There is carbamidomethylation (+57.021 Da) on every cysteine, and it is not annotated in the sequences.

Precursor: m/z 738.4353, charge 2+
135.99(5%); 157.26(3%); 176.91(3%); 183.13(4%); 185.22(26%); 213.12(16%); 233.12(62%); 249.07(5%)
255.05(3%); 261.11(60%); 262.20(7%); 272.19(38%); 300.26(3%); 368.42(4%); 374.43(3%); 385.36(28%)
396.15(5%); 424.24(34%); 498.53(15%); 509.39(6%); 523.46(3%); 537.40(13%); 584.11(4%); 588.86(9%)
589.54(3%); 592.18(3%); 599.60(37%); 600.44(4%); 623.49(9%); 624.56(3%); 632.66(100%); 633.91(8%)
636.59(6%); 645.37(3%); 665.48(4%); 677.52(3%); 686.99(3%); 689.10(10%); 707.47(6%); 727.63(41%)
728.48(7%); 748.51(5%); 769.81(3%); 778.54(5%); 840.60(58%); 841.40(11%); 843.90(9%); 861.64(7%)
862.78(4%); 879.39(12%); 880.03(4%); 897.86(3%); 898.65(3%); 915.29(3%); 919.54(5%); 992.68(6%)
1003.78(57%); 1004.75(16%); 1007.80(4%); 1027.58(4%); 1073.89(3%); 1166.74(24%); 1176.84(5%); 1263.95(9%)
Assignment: VLPYYIQTILPR (99%)
Modifications: none | Precursor error: +0.9 ppm | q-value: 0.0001 | Species: Methylorubrum extorquens | Observed mass: 1474.856 Da
Ions assigned:
mz,ion
272.19,y2
385.36,y3
498.53,y4
599.60,y5
727.63,y6
840.60,y7
1003.78,y8
1166.74,y9
584.11,y9++
1263.95,y10
632.66,y10++
689.10,y11++
213.12,b2
636.59,b5
157.26,y1-H2O
368.42,y3-NH3
623.49,y10-H2O++
1073.89,b9-H2O
185.22,a2
1176.84,a10
600.44,y5 M+1
728.48,y6 M+1
1004.75,y8 M+1

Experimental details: This sample is of Methylorubrum extorquens PA1 origin. The study examines how rare-earth elements such as La3+ regulate methanol dehydrogenases and other proteins in the phyllosphere bacterium Methylobacterium extorquens PA1. Proteomes of bacteria recovered from Arabidopsis thaliana leaves (in planta) were compared with those of bacteria grown on plates, and La3+-regulated proteins were identified in defined media. Recorded for this sample: strain: PA1; material: bacterial cells. The protein sample was treated with trypsin for digestion. The peptide ions were fragmented by HCD; the mass spectrometer was Orbitrap Fusion. Fragments were measured at unit resolution, so match them within 0.5 m/z.